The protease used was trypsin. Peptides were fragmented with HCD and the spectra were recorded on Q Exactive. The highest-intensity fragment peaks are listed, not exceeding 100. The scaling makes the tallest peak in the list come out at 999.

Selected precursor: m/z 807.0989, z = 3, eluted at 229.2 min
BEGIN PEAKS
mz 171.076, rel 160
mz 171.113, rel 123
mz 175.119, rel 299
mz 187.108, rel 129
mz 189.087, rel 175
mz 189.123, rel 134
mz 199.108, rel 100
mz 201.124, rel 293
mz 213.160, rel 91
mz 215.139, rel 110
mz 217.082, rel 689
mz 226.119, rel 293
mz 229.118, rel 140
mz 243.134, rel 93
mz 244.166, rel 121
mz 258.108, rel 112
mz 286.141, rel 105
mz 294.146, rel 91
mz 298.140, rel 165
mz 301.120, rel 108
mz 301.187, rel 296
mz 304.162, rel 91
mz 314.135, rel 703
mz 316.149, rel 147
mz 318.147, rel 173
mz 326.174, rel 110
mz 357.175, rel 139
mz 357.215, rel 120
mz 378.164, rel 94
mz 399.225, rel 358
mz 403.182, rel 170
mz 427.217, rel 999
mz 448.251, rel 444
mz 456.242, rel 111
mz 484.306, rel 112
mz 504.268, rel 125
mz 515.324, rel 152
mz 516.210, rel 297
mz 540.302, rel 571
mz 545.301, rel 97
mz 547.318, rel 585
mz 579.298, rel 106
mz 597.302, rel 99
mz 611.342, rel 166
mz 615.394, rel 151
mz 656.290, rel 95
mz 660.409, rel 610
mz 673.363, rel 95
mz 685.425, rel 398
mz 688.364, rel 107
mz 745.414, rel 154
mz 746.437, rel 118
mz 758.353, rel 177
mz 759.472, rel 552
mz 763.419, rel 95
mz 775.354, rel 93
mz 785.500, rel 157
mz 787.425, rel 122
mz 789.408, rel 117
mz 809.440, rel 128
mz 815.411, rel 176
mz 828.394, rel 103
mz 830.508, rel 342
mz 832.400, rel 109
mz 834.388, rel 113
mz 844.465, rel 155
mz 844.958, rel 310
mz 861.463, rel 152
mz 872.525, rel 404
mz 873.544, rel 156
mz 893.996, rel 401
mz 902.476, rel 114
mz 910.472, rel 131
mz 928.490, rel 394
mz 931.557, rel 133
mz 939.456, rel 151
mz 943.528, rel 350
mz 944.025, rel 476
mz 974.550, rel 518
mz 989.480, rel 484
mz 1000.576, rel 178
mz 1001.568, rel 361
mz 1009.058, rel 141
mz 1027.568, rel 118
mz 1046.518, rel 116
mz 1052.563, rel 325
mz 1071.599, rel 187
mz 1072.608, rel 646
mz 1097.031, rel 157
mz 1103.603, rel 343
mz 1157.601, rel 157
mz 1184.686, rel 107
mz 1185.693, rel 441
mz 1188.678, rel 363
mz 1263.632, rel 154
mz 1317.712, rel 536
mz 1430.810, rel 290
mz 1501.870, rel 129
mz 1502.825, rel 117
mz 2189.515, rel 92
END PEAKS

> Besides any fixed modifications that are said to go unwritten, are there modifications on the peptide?
Nope.

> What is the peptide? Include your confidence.
- TDVSMVVDAAIETIIDSVVEGKK, probability 90%

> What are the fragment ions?
a2	189.087
b2	217.082
internal DAA	258.108
internal VDA	286.141
b3-H2O	298.140
b3	316.149
internal VSM	318.147
internal VDAA	357.175
b4	403.182
b5-H2O	516.210
y7	746.437
y16++	844.465
y8	861.463
y17++	893.996
y18++	943.528
y18++ M+1	944.025
y9	974.550
b10	989.480
y19++	1009.058
y20++	1052.563
y11	1188.678
y12	1317.712
y13	1430.810
y14	1501.870

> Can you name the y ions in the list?
y7, y8, y9, y11, y12, y13, y14, y16, y17, y18, y19 and y20.

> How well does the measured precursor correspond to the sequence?
We calculate m/z 807.0927, so the error is +7.6 ppm.

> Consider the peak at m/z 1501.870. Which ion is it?
mz=1501.870; ion=y14; description=the last 14 residues (AIETIIDSVVEGKK), charge 1+